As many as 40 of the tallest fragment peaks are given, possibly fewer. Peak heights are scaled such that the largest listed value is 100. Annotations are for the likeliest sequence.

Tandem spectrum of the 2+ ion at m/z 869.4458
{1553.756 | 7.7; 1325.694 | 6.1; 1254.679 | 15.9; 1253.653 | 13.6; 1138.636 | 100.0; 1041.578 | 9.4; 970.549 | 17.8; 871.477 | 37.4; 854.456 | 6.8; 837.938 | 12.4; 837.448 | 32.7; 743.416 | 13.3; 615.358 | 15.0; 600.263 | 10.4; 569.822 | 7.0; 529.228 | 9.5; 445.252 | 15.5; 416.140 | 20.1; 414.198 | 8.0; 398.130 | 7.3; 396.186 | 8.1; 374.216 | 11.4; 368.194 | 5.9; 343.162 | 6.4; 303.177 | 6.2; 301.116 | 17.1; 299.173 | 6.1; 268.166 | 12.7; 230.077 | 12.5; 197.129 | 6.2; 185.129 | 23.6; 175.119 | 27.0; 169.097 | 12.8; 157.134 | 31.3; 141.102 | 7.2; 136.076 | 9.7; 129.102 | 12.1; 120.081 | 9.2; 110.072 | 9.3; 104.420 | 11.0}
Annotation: y1 at 175.119, y2 at 303.177, y3 at 374.216, y4 at 445.252, y6 at 615.358, y7 at 743.416, y8 at 871.477, y9 at 970.549, y10 at 1041.578, y11 at 1138.636, y11++ at 569.822, y12 at 1253.653, y16 at 1553.756, b2 at 185.129, b4 at 299.173, b5 at 414.198, b7 at 600.263, y8-NH3 at 854.456, b5-H2O at 396.186, a2 at 157.134, PA-CO internal at 141.102, PA internal at 169.097, GGD internal at 230.077, PAV internal at 268.166, GGDA internal at 301.116, LGGD internal at 343.162
Ranked matches: {"ALGGDADPAVQQGLAAQR": "99%"}
Molecular formula: C72H120N24O26
Precursor error: -2.0 ppm
Source protein: 5-methyltetrahydropteroyltriglutamate--homocysteine methyltransferase (metE, Q7WKM7)
Residues: 370-387
Protein's organism: Bordetella bronchiseptica
Observed mass: 1736.877 Da
Order taken from the database: A1-L2, G13-L14

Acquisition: Origin (species): Bordetella bronchiseptica. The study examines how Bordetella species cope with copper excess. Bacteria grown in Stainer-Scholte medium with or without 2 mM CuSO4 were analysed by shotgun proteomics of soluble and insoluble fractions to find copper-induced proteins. Recorded for this sample: material: cells; medium: Stainer-Scholte medium. Digestion was done with trypsin. The instrument used was Q Exactive.